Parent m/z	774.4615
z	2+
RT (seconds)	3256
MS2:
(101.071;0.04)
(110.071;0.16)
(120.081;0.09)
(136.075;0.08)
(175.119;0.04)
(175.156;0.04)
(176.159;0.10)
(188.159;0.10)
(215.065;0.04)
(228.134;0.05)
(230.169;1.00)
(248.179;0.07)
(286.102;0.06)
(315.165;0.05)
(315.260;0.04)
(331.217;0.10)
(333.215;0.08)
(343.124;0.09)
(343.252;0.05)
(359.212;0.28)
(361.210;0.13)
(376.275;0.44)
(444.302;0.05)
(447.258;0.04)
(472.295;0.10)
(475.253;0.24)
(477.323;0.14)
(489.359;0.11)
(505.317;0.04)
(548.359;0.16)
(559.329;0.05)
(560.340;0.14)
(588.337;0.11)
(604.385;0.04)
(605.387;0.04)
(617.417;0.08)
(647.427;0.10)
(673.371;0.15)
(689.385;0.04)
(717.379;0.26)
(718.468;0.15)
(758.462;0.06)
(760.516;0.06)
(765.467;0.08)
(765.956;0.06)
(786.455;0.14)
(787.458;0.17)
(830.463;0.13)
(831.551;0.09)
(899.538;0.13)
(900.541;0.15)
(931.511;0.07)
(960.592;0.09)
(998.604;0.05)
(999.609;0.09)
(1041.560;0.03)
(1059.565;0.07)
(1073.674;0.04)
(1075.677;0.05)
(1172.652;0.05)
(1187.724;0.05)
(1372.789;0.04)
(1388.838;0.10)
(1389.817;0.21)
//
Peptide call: [+229.1629]-MNIELTQLK[+229.1629] (strong)
Modified residues: a TMT 6/10/11-plex tag on the N-terminus and a TMT 6/10/11-plex tag on K9; Monoisotopic mass: 1546.9158 Da; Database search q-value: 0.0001; Taxon: Homo sapiens; Observed mass: 1546.908 Da
Labelled peaks:
y1: 376.275
y2: 489.359
y3: 617.417
y4: 718.468
y5: 831.551
y6: 960.592
y7: 1073.674
y8: 1187.724
b1: 361.210
b2: 475.253
b3: 588.337
b4: 717.379
b5: 830.463
b6: 931.511
b7: 1059.565
b8: 1172.652
b7-H2O: 1041.560
a1: 333.215
a2: 447.258
a3: 560.340
a4: 689.385
p-NH3++: 765.956
immonium Q: 101.071
tag ion: 230.169
Probably mixed in: [+229.1629]-EISNLLVATK[+229.1629] (2+, m/z 773.49): b2 472.295, y2 477.323, y3 548.359, b3 559.329, y4 647.427, b4 673.371, y5 760.516, b5 786.455, b6 899.538, b7 998.604

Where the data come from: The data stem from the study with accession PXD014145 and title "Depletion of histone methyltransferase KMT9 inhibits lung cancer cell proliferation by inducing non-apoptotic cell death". The sample derives from Homo sapiens. The sample: strain: A549; material: cells; time: 3 days after transfection; medium: DMEM with 10% fetal calf serum; mixed conditions: siControl and siKMT9alpha knock-down, 4 replicates each. The peptides result from digestion with trypsin. Spectra were recorded on Q Exactive using HCD fragmentation.